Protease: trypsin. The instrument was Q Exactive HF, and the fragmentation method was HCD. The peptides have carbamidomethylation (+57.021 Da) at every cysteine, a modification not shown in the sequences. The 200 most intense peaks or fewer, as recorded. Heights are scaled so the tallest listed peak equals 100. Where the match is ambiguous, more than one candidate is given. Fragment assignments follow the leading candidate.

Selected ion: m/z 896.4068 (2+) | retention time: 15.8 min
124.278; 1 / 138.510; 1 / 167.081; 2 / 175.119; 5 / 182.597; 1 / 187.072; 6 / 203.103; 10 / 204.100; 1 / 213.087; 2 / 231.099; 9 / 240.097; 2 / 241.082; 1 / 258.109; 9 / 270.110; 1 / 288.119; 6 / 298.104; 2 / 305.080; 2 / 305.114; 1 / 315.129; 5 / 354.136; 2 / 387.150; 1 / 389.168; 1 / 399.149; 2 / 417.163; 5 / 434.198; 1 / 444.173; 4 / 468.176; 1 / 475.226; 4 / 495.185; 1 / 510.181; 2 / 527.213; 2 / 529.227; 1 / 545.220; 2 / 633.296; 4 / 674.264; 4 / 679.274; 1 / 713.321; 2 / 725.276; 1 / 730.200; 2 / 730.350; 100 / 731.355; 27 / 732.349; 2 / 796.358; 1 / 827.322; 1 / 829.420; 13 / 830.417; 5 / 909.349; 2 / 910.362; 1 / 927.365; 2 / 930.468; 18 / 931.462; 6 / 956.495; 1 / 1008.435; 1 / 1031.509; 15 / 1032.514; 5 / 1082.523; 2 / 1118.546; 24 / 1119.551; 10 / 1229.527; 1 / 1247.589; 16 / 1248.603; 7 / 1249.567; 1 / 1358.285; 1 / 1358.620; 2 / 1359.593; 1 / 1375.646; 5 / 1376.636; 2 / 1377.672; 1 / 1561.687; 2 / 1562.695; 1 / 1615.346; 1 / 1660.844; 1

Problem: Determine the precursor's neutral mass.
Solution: Neutral mass: 1790.799 Da; formula: (m/z − 1.00728) × 2.

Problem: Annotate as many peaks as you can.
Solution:
- y1, 175.119
- y5, 475.226
- y7, 633.296
- y8, 730.350
- y9, 829.420
- y10, 930.468
- y11, 1031.509
- y12, 1118.546
- y13, 1247.589
- y14, 1375.646
- b2, 231.099
- b3, 288.119
- b4, 417.163
- b5, 545.220
- b6, 674.264
- y8-NH3, 713.321
- y14-NH3, 1358.620
- b2-H2O, 213.087
- b3-H2O, 270.110
- b4-H2O, 399.149
- b5-H2O, 527.213
- b12-NH3, 1229.527
- a2, 203.103
- a4, 389.168
- internal EG, 187.072
- internal EQ-H2O, 240.097
- internal EQ, 258.109
- internal GEQ, 315.129
- internal EQE, 387.150
- internal EGEQ, 444.173
- y8 13C, 731.355
- y9 13C, 830.417
- y11 13C, 1032.514
- y12 13C, 1119.551
- y13 13C, 1248.603

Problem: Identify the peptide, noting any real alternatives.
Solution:
1. TEGEQESTTVPSAGGGER 99%

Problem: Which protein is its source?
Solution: Aminotransferase class I/classII large domain-containing protein (SMACR_07234, A0A8S8ZL35), residues 493 to 510.

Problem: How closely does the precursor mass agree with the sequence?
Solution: From the calculated m/z, 896.4032, an error of +4.0 ppm follows.